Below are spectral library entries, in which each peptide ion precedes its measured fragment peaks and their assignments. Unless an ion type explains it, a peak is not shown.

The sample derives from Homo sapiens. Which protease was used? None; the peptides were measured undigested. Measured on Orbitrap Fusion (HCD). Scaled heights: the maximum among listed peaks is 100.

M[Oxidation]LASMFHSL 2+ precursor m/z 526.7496
86.096: 50 L/I immonium
104.053: 12 M immonium
110.071: 80 H immonium
120.081: 20 F immonium
132.102: 16 y1
197.128: 17 b2-CH4SO
219.134: 21 y2
225.098: 14 HS internal
233.132: 100 a2
261.127: 54 b2
268.166: 12 b3-CH4SO
285.135: 17 FH internal
332.164: 27 b3
338.182: 14 y3-H2O
356.193: 25 y3
485.251: 8 y4-H2O
494.749: 32 prec-CH4SO++
503.262: 12 y4
517.744: 16 prec-H2O++
633.306: 8 b6-CH4SO
634.302: 11 y5
721.333: 45 y6
774.359: 12 y7-H2O
792.370: 73 y7
905.453: 10 y8
Assignment confidence: 99%